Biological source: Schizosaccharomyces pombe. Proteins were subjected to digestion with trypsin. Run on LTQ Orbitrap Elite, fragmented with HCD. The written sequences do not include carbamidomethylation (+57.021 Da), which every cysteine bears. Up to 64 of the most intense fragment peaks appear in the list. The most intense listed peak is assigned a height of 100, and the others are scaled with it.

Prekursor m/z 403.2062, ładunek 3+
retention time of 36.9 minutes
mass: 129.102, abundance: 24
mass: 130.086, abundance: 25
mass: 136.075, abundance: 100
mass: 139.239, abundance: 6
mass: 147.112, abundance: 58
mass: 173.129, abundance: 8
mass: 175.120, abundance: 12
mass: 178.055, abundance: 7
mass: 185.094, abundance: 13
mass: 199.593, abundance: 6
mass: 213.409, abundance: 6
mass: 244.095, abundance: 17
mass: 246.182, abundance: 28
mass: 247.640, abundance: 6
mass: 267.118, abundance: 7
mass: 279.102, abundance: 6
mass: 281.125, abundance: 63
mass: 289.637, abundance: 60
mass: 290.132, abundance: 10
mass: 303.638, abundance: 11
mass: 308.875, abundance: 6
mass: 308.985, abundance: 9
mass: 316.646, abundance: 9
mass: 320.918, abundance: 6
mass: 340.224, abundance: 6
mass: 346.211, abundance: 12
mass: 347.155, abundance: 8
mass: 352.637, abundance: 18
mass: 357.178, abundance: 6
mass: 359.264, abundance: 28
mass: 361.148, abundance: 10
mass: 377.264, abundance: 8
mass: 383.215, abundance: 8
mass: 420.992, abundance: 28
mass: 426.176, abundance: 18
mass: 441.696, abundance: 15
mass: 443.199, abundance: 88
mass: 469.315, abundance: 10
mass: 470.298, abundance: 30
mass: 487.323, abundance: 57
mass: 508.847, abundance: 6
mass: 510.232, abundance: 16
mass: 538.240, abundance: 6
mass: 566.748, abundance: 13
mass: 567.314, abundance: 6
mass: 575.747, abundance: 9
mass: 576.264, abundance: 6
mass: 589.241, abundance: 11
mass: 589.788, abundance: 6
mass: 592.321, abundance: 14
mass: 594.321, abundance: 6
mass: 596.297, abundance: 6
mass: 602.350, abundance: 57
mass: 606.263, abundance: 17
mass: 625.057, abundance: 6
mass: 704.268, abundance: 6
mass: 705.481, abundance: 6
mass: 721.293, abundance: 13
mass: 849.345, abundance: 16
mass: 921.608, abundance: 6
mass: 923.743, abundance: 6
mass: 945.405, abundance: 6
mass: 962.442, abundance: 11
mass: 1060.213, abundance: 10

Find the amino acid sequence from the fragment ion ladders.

The neutral mass of the precursor (m/z 403.2062, 3+) is 1206.597 Da.

Here is the y series, read from the C-terminus and starting from water plus a proton (19.018):
y1 147.112: +128.094 = K
y2 246.182: +99.070 = V
y3 359.264: +113.082 = L/I
y4 487.323: +128.059 = Q
y5 602.350: +115.027 = D
The gap from the last y ion to the whole peptide (MH+) is 605.25, which corresponds to a gap that this step does not resolve

Beginning at a proton (1.007), read the b ions from the N-terminus:
b? 443.199: +442.192 = a gap that this step does not resolve
b? 606.263: +163.064 = Y
b? 721.293: +115.030 = D
b? 849.345: +128.052 = Q
b? 962.442: +113.097 = L/I
From: last b ion; to: whole peptide (MH+ - H2O); difference: 227.15 = a gap, perhaps A + R, or K + V

Result: [442.192 Da]YDQLVK, incomplete where a mass is shown. Any L could be I.

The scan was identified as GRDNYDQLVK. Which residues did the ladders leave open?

442.192 = GRDN (calculated 442.192)
Whole peptide: calculated 1206.599 Da, measured 1206.597.

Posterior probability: 99%
Ion assignments: y1-H2O 129.102, y1-NH3 130.086, Imm-Y 136.075, y1 147.112, int. DQ 244.095, y2 246.182, b5++ 303.638, b6-NH3++ 352.637, int. DQL 357.178, y3 359.264, b6++ 361.148, y6++ 383.215, b4-NH3 426.176, b4 443.199, y4-H2O 469.315, y4-NH3 470.298, y4 487.323, b5-NH3 589.241, y5 602.350, b5 606.263, b6-NH3 704.268, b6 721.293, b7 849.345, b8-NH3 945.405, b8 962.442